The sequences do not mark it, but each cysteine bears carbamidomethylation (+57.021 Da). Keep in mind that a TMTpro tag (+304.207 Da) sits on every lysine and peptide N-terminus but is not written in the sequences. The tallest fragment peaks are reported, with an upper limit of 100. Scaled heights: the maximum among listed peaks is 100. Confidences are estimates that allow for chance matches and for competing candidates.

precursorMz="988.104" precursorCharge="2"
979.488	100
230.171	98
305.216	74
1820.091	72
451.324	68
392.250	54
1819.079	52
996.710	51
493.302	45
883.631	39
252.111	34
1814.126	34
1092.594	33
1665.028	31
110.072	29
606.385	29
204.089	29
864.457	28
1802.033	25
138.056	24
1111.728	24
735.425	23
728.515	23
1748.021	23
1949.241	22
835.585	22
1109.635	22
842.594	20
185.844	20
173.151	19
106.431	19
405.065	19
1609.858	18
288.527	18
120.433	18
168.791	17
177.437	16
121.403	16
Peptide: STIEEDLKK
Chance of being right: 0.50
Lower-ranked matches: STLEEDLKK, 0.50
Neutral mass: 1974.193 Da
Ions assigned under the best match: whole tag 305.216, b(1) 392.250, y(1) 451.324, b(2) 493.302, b(3) 606.385, b(4) 735.425, b(5) 864.457, y(2) 883.631, b(6) 979.488, y(3) 996.710, b(7) 1092.594, y(4) 1111.728

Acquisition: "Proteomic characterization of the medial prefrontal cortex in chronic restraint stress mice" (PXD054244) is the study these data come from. organism=Mus musculus. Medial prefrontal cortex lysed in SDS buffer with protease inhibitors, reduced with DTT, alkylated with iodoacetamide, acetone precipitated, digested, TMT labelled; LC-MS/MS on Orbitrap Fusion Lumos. Sample conditions: material: medial prefrontal cortex. The peptides result from digestion with trypsin. The experiment used Orbitrap Fusion Lumos as its mass spectrometer.